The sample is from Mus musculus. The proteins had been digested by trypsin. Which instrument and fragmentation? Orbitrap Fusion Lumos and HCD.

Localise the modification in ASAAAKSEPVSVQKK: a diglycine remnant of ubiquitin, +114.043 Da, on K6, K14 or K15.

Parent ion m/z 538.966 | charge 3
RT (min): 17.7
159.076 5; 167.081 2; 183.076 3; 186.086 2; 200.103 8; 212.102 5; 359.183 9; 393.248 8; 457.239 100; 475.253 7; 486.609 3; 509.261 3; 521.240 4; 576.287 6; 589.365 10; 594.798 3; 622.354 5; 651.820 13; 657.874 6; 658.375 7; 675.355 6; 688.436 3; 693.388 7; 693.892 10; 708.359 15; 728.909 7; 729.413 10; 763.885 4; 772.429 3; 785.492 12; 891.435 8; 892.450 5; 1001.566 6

Site = K6; peptide = ASAAAK(+114.04)SEPVSVQKK. Ion evidence (y7^2+ at 393.248, y5 at 589.365 and y7 at 785.492) fits K6, not K14. The ion evidence from y7^2+ at 393.248, y5 at 589.365 and y7 at 785.492 matches a modified K6 and not a modification on K15.

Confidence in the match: near certain
Peak labels: 159.076 = b2, 212.102 = b3-H2O, 393.248 = y7^2+, 589.365 = y5, 622.354 = y10^2+, 657.874 = y11^2+, 658.375 = y11^2+ iso1, 688.436 = y6, 693.388 = y12^2+, 693.892 = y12^2+ iso1, 728.909 = y13^2+, 729.413 = y13^2+ iso1, 772.429 = y14^2+, 785.492 = y7, 1001.566 = y9